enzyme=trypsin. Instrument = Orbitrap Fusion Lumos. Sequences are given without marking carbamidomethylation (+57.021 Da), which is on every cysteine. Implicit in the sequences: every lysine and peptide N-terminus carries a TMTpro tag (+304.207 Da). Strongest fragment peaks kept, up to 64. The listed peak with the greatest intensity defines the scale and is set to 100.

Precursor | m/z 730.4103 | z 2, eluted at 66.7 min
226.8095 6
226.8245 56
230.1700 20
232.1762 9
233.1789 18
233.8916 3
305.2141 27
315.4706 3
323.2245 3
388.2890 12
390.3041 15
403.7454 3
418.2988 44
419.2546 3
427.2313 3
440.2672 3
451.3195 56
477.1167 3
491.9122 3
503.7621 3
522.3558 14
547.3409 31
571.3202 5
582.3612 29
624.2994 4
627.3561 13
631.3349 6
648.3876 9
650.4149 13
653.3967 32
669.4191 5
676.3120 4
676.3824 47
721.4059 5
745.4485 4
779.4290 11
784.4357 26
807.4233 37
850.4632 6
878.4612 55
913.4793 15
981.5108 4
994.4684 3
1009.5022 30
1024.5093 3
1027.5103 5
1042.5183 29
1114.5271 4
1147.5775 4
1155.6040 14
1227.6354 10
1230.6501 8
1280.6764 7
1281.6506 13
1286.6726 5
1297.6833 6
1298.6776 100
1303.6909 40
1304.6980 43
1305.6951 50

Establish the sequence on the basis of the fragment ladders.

The neutral mass calculated from the precursor m/z 730.4103 and charge 2+ is 1458.806 Da.

y ions, from the C-terminus, starting at water plus a proton (19.018):
y1 451.3195: +432.3017 = K(+304.21)
y2 582.3612: +131.0417 = M
y3 653.3967: +71.0355 = A
y4 784.4357: +131.0390 = M
y5 913.4793: +129.0436 = E
y6 1042.5183: +129.0390 = possibly E
MH+ minus the last y ion: 417.30 = L/I with the terminal +304.21

From a start of one proton (1.007), the b ions read from the N-terminal end:
b1 418.2988: +417.2915 = L/I with the terminal +304.21
b2 547.3409: +129.0421 = possibly E
b3 676.3824: +129.0415 = E
b4 807.4233: +131.0409 = M
b5 878.4612: +71.0379 = A
b6 1009.5022: +131.0410 = M
Gap between the last b ion and the whole peptide (MH+, less water): 432.30 = K(+304.21)

So far the sequence reads L(129.0421 Da)EMAMK, with masses in place of the unread parts. I and L are not distinguished.

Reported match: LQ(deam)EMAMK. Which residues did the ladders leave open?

129.0421 Da is Q(deam), whose residues add up to 129.043.
Peptide mass: 1458.807 Da (calculated).

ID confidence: high
Peak labels:
cleaved tag	305.2141
a1	390.3041
b1	418.2988
y1	451.3195
b2	547.3409
y2	582.3612
a3	648.3876
y3	653.3967
b3	676.3824
p-18^2	721.4059
a4	779.4290
y4	784.4357
b4	807.4233
a5	850.4632
b5	878.4612
y5	913.4793
a6	981.5108
b6	1009.5022
y6-18	1024.5093
y6	1042.5183